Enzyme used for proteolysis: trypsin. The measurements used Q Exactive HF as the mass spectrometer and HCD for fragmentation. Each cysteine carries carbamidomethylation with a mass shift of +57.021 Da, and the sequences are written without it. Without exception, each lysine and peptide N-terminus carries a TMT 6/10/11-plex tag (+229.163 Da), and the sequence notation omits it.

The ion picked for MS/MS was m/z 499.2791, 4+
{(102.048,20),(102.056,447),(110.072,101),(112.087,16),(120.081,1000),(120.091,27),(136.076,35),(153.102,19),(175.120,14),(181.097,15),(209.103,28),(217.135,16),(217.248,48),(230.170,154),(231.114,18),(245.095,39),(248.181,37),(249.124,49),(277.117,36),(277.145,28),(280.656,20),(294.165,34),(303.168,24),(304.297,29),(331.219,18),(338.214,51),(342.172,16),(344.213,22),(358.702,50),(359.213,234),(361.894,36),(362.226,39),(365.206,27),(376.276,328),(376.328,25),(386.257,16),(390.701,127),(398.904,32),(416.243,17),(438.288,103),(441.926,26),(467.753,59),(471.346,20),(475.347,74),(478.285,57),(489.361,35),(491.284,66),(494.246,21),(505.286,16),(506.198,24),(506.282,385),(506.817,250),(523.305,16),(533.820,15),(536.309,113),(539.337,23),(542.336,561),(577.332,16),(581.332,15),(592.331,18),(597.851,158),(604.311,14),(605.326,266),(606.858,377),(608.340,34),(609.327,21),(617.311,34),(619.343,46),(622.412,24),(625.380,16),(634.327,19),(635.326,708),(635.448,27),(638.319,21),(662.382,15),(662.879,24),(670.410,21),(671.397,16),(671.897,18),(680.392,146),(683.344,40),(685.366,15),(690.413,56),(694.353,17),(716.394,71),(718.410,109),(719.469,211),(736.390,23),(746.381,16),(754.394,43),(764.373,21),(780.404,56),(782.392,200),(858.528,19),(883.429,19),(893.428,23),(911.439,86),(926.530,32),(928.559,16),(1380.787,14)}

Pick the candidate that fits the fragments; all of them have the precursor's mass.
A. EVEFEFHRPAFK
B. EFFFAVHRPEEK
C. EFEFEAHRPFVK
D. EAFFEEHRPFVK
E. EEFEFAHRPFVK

C fits best.

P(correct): 99%
Fragment matches: 102.056 -> imm(E), 110.072 -> imm(H), 112.087 -> imm(R-NH3), 120.081 -> imm(F), 209.103 -> int(AH), 230.170 -> whole tag, 249.124 -> int(FE-CO), 277.117 -> int(FE), 294.165 -> int(HR), 331.219 -> a1, 338.214 -> y6^3, 359.213 -> b1, 361.894 -> y7^3, 362.226 -> y7^3 isotope, 365.206 -> int(AHR), 376.276 -> y1, 438.288 -> y5^2, 475.347 -> y2, 478.285 -> a2, 494.246 -> int(EAHR), 506.282 -> b2, 506.817 -> y6^2, 533.820 -> y7-NH3^2, 542.336 -> y7^2, 597.851 -> y8-H2O^2, 606.858 -> y8^2, 617.311 -> b3-H2O, 622.412 -> y3, 635.326 -> b3, 638.319 -> b8^2, 680.392 -> y9^2, 719.469 -> y4, 754.394 -> a4, 782.392 -> b4, 893.428 -> b5-H2O, 911.439 -> b5